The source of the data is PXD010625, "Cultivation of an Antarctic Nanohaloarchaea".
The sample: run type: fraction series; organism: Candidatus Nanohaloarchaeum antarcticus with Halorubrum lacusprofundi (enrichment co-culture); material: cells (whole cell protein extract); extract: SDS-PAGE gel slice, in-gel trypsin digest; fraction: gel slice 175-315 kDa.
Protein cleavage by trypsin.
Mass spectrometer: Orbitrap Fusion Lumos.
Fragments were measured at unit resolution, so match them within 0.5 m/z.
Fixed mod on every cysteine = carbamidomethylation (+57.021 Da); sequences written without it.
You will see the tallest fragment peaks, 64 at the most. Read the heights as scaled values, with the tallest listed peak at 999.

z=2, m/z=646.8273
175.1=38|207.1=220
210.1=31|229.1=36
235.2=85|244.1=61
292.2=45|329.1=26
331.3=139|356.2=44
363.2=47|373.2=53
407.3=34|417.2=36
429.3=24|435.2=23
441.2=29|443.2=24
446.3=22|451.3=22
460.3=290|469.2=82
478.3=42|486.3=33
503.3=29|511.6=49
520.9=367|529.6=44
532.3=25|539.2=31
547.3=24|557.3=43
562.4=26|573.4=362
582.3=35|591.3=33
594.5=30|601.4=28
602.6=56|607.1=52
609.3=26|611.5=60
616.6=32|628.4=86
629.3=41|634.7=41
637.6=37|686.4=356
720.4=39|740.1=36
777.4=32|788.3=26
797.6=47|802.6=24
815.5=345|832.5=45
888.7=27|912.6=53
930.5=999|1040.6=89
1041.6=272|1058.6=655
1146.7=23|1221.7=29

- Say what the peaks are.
  y1 +R (175.1), y3 +GV (331.3), y4 +E (460.3), y5 +I (573.4), y6 +L (686.4), y7 +E (815.5), y8 +D (930.5), y9 +Q (1058.6), y10 +Y (1221.7), b2 +AY (235.2), b3 +Q (363.2), b4 +D (478.3), b6 +EL (720.4), y4-NH3 (443.2), y7-H2O (797.6), y9-H2O (1040.6), y9-NH3 (1041.6), y9-H2O++ (520.9), a2 (207.1)

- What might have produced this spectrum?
  AYQDELIEGVR
Assignment confidence: 0.99

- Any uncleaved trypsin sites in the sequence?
  None.

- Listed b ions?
  b2, b3, b4 and b6.

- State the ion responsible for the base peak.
  That peak, m/z 930.5, is y8: the last 8 residues (DELIEGVR), charge 1+.